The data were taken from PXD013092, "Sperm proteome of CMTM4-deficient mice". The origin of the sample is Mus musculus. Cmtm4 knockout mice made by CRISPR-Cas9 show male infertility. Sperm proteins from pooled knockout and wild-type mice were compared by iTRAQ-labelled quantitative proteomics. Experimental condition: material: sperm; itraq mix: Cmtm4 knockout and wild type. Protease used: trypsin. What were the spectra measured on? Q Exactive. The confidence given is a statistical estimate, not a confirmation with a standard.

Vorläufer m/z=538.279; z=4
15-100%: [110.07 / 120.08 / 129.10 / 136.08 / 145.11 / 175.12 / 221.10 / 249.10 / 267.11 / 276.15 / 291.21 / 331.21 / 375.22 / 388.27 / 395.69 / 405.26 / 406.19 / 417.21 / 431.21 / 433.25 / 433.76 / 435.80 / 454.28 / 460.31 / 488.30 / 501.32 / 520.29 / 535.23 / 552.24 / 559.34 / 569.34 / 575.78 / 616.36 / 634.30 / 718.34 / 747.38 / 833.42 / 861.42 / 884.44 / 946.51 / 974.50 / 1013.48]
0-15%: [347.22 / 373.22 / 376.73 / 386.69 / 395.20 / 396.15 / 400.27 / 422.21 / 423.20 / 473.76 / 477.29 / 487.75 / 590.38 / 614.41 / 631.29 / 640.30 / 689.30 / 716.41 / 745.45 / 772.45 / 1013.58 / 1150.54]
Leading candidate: [iTRAQ4plex]-MVLAGVGVEHEHLVEC[Carbamidomethyl]AR
How sure: high, 99%
Modified residues: an iTRAQ 4-plex tag on the N-terminus and carbamidomethylation on C16
Matched intensity: 57%
Backbone bonds with an ion: 16 of 17
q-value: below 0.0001
Source protein: Mitochondrial-processing peptidase subunit alpha (Pmpca, Q9DC61)
Position in protein: 250-267
Species: Mus musculus
Residues whose order the peaks leave open: C16-A17
Fragment annotation: H immonium (110.07), intact tag (145.11), y1 (175.12), internal EH-H2O (249.10), internal EH (267.11), b1 (276.15), a2 (347.22), b2 (375.22), internal EHE (396.15), y3 (406.19), internal GVEH (423.20), a3 (460.31), b3 (488.30), y4 (535.23), b4 (559.34), y9^2 (575.78), b5 (616.36), y10-H2O^2 (631.29), y5 (634.30), y10^2 (640.30), y12^2 (718.34), y6 (747.38), b7 (772.45), y7 (884.44), y8 (1013.48), y9 (1150.54)